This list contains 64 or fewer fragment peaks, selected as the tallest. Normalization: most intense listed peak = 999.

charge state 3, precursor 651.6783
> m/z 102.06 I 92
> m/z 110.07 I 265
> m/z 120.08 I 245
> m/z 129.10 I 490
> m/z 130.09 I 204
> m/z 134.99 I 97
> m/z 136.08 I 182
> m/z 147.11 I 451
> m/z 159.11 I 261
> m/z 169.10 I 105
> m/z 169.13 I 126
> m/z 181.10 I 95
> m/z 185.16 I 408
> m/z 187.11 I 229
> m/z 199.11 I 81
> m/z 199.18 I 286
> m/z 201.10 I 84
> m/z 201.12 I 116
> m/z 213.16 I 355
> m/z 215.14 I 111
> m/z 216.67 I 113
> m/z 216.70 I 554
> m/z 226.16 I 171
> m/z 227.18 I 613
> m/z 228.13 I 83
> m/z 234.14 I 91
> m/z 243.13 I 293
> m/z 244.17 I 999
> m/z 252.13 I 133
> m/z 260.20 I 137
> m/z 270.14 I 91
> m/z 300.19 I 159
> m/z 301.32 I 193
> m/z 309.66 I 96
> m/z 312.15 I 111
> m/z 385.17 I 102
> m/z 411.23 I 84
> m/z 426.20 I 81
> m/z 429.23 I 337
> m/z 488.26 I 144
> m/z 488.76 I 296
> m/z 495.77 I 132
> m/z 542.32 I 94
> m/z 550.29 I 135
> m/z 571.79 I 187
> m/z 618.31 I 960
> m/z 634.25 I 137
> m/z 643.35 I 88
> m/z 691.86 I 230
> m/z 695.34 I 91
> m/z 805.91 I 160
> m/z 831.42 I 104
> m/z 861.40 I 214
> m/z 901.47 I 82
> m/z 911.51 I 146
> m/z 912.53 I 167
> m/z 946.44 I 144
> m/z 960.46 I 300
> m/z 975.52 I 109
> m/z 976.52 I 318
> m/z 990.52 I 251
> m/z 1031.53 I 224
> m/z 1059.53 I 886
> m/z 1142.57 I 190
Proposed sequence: SVIEIPTAPVDNVPSAESK
Est. probability: 0.99
Next best: none
Chemical formula: C85H141N21O31; Calculated mass: 1952.0102 Da; Mass error: +1.4 ppm; Matched intensity: 33%; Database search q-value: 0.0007; Taxon: Mus musculus; Measured neutral mass: 1952.013 Da; Order taken from the database: S1-V2, P6-A8, P9-V10, N12-V13, P14-E17
Peak assignments:
mz,ion
618.31,y6
129.10,y1-H2O
147.11,y1
429.23,b4
159.11,a2
187.11,b2
130.09,y1-NH3
1142.57,y11
571.79,y11 2+
300.19,b3
946.44,y9
252.13,int. PTA-H2O
312.15,int. PVD
169.10,b2-H2O
831.42,y8
385.17,int. PSAE
309.66,y6 2+
542.32,b5
102.06,E immonium
234.14,y2
270.14,int. PTA
411.23,b4-H2O
426.20,int. PVDN

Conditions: In terms of species, the sample is from Mus musculus. Sample conditions: strain: C57BL/10J; extract: SDS lysate, MED FASP LysC and trypsin digest. The sample was digested using trypsin. The measurements used Q Exactive HF as the mass spectrometer and HCD for fragmentation.